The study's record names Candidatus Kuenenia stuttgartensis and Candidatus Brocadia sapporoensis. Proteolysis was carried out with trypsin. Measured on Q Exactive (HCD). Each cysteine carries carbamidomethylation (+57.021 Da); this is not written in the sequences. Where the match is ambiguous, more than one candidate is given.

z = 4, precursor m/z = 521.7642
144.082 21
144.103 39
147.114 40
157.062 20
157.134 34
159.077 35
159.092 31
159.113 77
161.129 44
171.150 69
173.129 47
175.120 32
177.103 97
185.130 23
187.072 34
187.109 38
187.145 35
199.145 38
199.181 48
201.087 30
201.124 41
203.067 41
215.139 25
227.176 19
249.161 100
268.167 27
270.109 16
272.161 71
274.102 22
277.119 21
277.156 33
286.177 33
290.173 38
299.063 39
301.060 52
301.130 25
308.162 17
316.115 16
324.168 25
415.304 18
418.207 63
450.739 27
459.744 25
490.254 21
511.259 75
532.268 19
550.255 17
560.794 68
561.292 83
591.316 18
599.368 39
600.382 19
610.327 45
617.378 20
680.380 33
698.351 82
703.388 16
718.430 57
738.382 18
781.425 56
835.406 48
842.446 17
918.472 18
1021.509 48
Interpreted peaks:
  147.114 y1 +K
  290.173 y2 +E[+14.0157]
  490.254 y4 +AE
  561.292 y5 +A
  698.351 y6 +H
  835.406 y7 +H
  418.207 y7 2+
  1021.509 y9 +SV
  511.259 y9 2+
  560.794 y10 2+ +V
  610.327 y11 2+ +V
  277.156 b2 +YL
  550.255 b5 +SDA
  532.268 b15 3+
  272.161 y2-H2O
  249.161 a2
  268.167 internal SVV-H2O
  274.102 internal SDA
  286.177 internal SVV
  316.115 internal DAE
  324.168 internal SVH
Match: YLSDAESVVVSVHHAAEE[+14.0157]K
Posterior probability: 0.80
Next best: YLSDAESVVVSVHHAAEEK[+14.0157] (confidence 0.10)
Localization is not certain.
Protein match: Large ribosomal subunit protein bL25 (RplY, Q1Q7H1) | Location: 166-184 | Taxon: Kuenenia stuttgartiensis | Observed mass: 2083.028 Da